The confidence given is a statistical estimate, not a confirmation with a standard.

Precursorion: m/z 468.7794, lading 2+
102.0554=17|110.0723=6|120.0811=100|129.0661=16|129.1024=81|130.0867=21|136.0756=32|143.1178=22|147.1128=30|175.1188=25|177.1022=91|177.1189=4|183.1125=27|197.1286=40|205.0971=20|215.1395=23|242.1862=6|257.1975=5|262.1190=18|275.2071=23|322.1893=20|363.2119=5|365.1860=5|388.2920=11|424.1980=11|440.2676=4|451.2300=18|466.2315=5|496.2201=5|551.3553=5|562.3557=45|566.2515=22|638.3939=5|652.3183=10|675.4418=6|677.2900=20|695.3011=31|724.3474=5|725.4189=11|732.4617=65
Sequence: GFGISSLKK
Match probability: 99%
PTMs: none | Elemental formula: C43H73N11O12 | Theoretical neutral mass: 935.5440 Da | Precursor error: +0.2 ppm | Cleavages seen: 7 of 8 | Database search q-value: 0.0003
Fragment matches: Imm-F = 120.0811, a2 = 177.1022, y1-18 = 129.1024, y7 = 732.4617, y5 = 562.3557, y1 = 147.1128, y2 = 275.2071, y1-17 = 130.0867, b2 = 205.0971, b3 = 262.1190, y3 = 388.2920, internal-LK = 242.1862, y6 = 675.4418, y2-18 = 257.1975, y8(2+) = 440.2676

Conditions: Protease for the digest: trypsin. Spectra were acquired on Q Exactive.